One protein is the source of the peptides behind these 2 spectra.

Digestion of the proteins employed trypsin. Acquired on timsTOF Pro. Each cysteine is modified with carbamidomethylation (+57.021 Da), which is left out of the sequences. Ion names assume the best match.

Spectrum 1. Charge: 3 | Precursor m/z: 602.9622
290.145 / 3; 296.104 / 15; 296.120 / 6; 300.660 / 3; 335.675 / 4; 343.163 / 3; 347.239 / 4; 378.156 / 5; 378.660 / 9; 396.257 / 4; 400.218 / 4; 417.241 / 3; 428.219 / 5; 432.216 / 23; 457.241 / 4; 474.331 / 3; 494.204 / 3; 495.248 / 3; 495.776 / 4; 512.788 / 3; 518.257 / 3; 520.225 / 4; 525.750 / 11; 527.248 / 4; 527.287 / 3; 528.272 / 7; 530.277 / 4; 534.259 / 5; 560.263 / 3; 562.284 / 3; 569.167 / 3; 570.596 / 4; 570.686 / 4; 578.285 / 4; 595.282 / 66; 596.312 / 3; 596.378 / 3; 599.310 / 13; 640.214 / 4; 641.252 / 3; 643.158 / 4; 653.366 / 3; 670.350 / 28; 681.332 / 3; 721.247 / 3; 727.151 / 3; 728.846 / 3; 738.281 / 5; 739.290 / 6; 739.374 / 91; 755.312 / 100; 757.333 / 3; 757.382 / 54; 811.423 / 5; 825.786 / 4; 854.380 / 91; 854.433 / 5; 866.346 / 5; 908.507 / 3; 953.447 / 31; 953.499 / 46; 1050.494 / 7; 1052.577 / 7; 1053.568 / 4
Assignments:
y2 290.145
b7²⁺ 335.675
y6²⁺ 378.156
y4 432.216
b4 457.241
internal VCYA 494.204
y9²⁺ 525.750
b5 528.272
y10-H2O²⁺ 560.263
y5 595.282
b6 599.310
b7 670.350
y6-NH3 738.281
b8-H2O 739.374
y6 755.312
b8 757.382
y7 854.380
b9 854.433
y8 953.447
b10 953.499
y9 1050.494
b11 1052.577
Sequence: KAEQAAASPVVCYAADR [0.99]

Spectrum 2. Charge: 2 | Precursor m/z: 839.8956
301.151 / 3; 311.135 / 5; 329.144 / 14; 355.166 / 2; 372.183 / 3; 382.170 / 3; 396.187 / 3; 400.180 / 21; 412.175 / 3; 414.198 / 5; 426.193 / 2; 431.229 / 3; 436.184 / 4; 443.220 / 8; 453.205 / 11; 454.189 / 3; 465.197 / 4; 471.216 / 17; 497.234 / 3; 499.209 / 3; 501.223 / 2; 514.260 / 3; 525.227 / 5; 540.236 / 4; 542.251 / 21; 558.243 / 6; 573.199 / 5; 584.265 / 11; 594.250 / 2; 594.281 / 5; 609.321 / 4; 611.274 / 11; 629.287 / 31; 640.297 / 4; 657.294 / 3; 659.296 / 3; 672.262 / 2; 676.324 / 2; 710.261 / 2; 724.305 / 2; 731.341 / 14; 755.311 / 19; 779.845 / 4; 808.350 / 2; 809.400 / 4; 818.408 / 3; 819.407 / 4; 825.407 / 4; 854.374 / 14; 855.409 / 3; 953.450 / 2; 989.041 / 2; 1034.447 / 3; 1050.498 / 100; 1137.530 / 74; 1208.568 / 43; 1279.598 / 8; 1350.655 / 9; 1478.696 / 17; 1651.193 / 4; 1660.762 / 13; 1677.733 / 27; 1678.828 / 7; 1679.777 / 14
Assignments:
a3 301.151
b3-H2O 311.135
b3 329.144
a4 372.183
b4-H2O 382.170
b4 400.180
a5 443.220
b5-H2O 453.205
b5-NH3 454.189
b5 471.216
a6 514.260
b6-NH3 525.227
b6 542.251
b7-H2O 611.274
b7 629.287
y12²⁺ 640.297
y14-NH3²⁺ 731.341
y6 755.311
b9 825.407
y7 854.374
y8 953.450
y9 1050.498
y10 1137.530
y11 1208.568
y12 1279.598
y13 1350.655
y14 1478.696
Sequence: AEQAAASPVVCYAADR [0.99]

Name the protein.
Follistatin-related protein 1 (LOC116047025, A0A8D0A5P6, Sander lucioperca).

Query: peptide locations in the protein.
KAEQAAASPVVCYAADR (90-106), AEQAAASPVVCYAADR (91-106).

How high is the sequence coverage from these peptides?
Coverage by residue: 17 of 332 (5%).